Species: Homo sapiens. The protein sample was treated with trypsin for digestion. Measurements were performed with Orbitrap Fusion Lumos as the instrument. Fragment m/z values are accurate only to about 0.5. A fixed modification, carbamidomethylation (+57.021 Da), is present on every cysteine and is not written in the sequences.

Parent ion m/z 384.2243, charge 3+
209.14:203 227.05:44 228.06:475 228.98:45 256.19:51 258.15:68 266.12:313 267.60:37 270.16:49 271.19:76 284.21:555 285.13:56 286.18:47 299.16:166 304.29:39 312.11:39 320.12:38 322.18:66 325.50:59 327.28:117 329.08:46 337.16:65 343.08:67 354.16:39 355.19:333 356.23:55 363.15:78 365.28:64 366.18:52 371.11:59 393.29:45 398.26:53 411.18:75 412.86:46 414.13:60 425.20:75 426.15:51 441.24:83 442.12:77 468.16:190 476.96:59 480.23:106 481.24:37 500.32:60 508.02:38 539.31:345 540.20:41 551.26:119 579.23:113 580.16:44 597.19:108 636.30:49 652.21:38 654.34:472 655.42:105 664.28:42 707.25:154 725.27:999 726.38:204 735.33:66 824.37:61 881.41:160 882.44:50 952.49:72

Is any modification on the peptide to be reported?
No, there is none to report.

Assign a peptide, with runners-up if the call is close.
1. APASVLPAATPR | 98%

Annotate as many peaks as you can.
299.16 = a4, 327.28 = b4, 363.15 = y7²⁺, 412.86 = y8²⁺, 480.23 = b11-H2O²⁺ or b11-NH3²⁺, 539.31 = b6, 636.30 = b7, 707.25 = b8, 725.27 = y7, 726.38 = y7+i, 824.37 = y8

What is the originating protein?
cAMP-dependent protein kinase type II-alpha regulatory subunit (PRKAR2A, P13861), residues 45 to 56.

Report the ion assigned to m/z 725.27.
m/z 725.27 is assigned as y7, that is, the last 7 residues (LPAATPR), charge 1+.

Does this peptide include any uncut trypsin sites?
Count: 0.

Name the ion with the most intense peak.
The signal at m/z 725.27 is annotated y7: the last 7 residues (LPAATPR), charge 1+.